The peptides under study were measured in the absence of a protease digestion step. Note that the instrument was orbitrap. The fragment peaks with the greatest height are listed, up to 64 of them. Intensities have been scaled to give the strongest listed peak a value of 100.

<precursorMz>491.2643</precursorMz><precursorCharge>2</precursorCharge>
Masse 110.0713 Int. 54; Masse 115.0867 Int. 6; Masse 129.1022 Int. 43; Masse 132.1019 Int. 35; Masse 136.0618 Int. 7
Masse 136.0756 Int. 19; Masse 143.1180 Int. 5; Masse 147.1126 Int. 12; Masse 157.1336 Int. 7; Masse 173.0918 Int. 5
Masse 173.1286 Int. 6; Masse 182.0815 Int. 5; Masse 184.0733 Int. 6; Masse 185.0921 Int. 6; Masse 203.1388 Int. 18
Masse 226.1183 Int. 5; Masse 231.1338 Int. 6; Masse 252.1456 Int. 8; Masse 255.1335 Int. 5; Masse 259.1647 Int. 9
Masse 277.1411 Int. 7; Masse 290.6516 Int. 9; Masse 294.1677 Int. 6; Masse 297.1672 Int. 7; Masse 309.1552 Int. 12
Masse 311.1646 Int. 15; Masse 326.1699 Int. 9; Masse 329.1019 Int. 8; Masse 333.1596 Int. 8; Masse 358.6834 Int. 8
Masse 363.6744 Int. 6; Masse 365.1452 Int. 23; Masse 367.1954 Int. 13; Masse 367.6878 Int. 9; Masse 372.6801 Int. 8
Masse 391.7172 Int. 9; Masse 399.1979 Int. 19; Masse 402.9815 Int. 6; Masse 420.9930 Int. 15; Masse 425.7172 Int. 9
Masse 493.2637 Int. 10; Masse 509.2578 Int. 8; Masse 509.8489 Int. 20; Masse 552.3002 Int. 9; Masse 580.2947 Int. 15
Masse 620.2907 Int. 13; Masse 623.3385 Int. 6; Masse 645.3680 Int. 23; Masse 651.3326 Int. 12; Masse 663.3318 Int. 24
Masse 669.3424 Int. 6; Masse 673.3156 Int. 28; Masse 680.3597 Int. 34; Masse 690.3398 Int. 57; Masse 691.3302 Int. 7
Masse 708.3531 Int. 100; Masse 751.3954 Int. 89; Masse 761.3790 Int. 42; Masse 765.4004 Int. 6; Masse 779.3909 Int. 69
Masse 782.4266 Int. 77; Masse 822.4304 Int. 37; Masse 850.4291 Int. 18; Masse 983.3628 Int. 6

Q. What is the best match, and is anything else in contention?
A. {"AQHRQSAAL": 0.99}

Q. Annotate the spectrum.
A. 110.0713 immonium H | 132.1019 y1 | 203.1388 y2 | 294.1677 int(HR) | 311.1646 b5 2+ | 391.7172 y7 2+ | 425.7172 b8 2+ | 493.2637 b4 | 509.2578 int(HRQS) | 645.3680 y6 | 680.3597 a6 | 690.3398 b6-H2O | 691.3302 b6-NH3 | 708.3531 b6 | 751.3954 a7 | 761.3790 b7-H2O | 765.4004 y7-NH3 | 779.3909 b7 | 782.4266 y7 | 822.4304 a8 | 850.4291 b8

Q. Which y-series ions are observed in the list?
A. y1, y2, y6 and y7.

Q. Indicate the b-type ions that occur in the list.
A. b4, b5, b6, b7 and b8.

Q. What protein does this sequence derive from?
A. SAM and SH3 domain-containing protein 1 (SASH1, O94885), residues 215 to 223.